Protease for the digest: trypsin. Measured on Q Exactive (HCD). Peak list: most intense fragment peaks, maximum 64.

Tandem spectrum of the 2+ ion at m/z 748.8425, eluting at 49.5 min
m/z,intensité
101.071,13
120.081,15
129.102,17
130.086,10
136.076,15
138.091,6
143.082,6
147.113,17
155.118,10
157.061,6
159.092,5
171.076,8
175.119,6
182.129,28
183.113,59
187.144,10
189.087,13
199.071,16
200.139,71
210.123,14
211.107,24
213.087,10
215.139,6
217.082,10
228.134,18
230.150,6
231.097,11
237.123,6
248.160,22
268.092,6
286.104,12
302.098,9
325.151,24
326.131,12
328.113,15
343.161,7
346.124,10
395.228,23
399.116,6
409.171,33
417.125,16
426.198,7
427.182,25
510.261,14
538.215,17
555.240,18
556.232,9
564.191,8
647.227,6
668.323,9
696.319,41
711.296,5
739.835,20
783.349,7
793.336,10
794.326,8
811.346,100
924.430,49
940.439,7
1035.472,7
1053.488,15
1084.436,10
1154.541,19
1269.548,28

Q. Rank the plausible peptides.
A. QVDTEIN[Deamidated]GEDFTK
How sure: secure

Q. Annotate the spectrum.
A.
| m/z | ion |
|---|---|
| 811.346 | y7 |
| 200.139 | a2 |
| 924.430 | y8 |
| 696.319 | y6 |
| 1269.548 | y11 |
| 427.182 | b4-NH3 |
| 211.107 | b2-NH3 |
| 325.151 | b3-H2O |
| 395.228 | y3 |
| 248.160 | y2 |
| 739.835 | parent-H2O++ |
| 228.134 | b2 |
| 555.240 | b5-H2O |
| 147.113 | y1 |
| 129.102 | y1-H2O |
| 417.125 | internal N[Deamidated]GED |
| 199.071 | internal DT-H2O |
| 328.113 | internal DTE-H2O |
| 120.081 | immonium F |
| 210.123 | b2-H2O |
| 101.071 | a1 |
| 189.087 | internal DT-CO |
| 326.131 | b3-NH3 |
| 231.097 | internal TE |
| 346.124 | internal DTE |
| 1084.436 | b10-H2O |
| 130.086 | y1-NH3 |
| 213.087 | internal TE-H2O |
| 217.082 | internal DT |
| 793.336 | y7-H2O |
| 668.323 | b6-H2O |
| 302.098 | internal N[Deamidated]GE |
| 794.326 | y7-NH3 |
| 1035.472 | y9-H2O |
| 783.349 | b7-H2O |
| 426.198 | b4-H2O |
| 343.161 | b3 |
| 230.150 | y2-H2O |

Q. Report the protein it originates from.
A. RNA-binding protein squid (sqd, Q08473), residues 6 to 18.

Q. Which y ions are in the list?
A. y1, y2, y3, y6, y7, y8 and y11.